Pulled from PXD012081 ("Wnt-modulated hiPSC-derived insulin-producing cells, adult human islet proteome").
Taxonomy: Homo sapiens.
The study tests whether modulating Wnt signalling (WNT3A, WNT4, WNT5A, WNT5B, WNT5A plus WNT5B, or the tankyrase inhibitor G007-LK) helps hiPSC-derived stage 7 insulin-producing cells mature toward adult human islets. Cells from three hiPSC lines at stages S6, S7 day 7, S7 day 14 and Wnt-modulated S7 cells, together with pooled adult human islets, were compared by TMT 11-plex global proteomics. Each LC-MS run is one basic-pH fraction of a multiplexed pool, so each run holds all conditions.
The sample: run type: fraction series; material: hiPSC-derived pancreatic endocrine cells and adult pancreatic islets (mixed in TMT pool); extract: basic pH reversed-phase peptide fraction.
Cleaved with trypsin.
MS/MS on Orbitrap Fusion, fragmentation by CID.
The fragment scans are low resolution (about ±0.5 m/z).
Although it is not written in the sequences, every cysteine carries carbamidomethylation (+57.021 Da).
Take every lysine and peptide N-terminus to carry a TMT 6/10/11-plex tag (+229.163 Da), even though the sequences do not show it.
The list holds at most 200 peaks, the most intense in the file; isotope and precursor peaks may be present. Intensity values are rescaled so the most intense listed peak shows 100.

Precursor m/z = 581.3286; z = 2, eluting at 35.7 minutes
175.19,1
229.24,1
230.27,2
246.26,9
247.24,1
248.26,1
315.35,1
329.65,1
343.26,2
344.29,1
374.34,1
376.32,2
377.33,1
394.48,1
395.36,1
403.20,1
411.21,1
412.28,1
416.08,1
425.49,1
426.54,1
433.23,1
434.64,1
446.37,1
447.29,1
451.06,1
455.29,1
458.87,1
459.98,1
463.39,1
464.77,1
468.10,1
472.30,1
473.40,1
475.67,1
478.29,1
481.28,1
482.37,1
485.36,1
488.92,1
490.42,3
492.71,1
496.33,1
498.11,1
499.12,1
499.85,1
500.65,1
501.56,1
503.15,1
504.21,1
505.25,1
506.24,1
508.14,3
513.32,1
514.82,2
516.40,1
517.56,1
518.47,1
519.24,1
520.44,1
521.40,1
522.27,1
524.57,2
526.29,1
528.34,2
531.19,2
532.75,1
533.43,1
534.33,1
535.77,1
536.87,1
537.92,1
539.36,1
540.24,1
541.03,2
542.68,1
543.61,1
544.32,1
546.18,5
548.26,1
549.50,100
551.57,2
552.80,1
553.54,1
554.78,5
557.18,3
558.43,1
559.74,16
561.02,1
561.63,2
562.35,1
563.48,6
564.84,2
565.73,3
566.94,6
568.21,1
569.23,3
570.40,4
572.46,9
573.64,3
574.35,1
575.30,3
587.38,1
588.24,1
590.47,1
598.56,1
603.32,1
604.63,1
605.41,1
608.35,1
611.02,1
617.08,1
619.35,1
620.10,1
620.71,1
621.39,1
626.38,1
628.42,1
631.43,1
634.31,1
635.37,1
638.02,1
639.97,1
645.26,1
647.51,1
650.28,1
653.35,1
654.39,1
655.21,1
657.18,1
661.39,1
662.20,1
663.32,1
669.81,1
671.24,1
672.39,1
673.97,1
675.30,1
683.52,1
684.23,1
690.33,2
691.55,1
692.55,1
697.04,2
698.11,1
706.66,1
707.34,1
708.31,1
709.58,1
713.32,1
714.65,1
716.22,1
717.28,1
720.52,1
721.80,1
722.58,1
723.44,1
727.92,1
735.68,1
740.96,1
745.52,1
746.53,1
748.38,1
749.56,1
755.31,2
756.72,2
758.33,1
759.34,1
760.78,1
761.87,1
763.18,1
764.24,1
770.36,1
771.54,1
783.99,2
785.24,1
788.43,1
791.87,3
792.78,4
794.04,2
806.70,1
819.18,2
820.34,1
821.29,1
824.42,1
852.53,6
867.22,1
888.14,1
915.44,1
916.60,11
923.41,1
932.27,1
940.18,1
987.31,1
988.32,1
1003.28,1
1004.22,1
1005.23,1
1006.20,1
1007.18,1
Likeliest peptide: IM[Oxidation]LSPEAR
Estimated confidence: 95%
Modifications: oxidation on M2; Calculated monoisotopic mass: 1160.6426 Da; Mass error: +0.0 ppm; Intensity explained: 16%; Bond coverage: 4 of 7; From protein: NAD kinase (NADK, O95544); Taxon: Homo sapiens; Stretches of unproven order: I1-M2, P5-E6, A7-R8
Fragment annotation: 246.26 is y2 +AR, 559.74 is y5 +SPE, 490.42 is b2 +IM[Oxidation], 690.33 is b4 +LS, 916.60 is b6 +PE, 575.30 is a3, 572.46 is p-H2O++